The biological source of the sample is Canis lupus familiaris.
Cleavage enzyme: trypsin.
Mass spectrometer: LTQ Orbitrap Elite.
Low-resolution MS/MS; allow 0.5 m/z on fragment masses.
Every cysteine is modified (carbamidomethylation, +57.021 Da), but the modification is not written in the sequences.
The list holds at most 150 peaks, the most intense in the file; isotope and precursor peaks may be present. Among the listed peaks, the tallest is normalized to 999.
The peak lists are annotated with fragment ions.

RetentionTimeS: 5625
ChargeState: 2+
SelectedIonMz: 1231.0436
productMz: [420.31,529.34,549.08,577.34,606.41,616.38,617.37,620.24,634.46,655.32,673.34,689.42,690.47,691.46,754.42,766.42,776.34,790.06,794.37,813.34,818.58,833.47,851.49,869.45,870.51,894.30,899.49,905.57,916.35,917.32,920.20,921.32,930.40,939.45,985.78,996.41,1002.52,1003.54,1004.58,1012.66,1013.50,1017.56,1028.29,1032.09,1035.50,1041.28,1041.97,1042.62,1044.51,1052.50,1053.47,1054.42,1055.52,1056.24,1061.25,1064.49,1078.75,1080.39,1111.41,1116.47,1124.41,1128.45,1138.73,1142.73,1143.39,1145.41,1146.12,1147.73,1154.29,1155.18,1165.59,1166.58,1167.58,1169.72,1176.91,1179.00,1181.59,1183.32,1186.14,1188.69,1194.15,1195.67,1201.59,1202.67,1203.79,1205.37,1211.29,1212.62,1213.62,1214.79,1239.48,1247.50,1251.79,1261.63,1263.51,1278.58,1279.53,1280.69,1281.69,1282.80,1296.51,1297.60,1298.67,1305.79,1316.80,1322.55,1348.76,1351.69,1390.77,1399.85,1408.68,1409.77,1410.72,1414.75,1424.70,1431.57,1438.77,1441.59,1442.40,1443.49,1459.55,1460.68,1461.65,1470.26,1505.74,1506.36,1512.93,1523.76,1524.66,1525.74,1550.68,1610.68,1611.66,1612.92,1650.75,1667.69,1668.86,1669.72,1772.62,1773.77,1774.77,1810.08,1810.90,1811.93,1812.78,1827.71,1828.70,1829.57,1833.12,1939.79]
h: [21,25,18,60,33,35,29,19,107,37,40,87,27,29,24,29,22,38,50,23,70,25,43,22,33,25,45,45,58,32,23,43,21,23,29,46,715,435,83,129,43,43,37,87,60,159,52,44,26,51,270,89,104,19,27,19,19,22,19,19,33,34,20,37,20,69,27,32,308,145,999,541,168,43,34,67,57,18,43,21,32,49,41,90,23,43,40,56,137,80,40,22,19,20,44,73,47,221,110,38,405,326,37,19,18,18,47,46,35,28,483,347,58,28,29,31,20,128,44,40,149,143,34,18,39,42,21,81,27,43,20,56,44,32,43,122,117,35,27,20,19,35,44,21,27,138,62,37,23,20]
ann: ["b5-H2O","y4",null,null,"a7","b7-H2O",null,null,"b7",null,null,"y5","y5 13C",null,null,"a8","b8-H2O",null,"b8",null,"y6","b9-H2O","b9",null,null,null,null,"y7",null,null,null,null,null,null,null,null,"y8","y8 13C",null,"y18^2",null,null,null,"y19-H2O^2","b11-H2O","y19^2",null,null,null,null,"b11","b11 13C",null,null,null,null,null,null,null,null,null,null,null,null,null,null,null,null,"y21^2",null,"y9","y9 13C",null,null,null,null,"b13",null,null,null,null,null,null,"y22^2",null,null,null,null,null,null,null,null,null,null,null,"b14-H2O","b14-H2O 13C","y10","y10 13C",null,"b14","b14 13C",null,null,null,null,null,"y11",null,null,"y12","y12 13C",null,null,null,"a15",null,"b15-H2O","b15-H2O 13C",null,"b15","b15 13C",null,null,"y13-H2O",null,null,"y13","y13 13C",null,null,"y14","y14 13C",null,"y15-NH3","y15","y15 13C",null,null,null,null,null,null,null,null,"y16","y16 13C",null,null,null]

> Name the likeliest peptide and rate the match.
GPPEGPVCGSDGADYPSECQLLR
Estimated probability: 0.99

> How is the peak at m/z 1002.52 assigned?
m/z 1002.52 is labelled y8, which refers to the last 8 residues (PSECQLLR), charge 1+.

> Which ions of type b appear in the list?
b7, b8, b9, b11, b13, b14 and b15.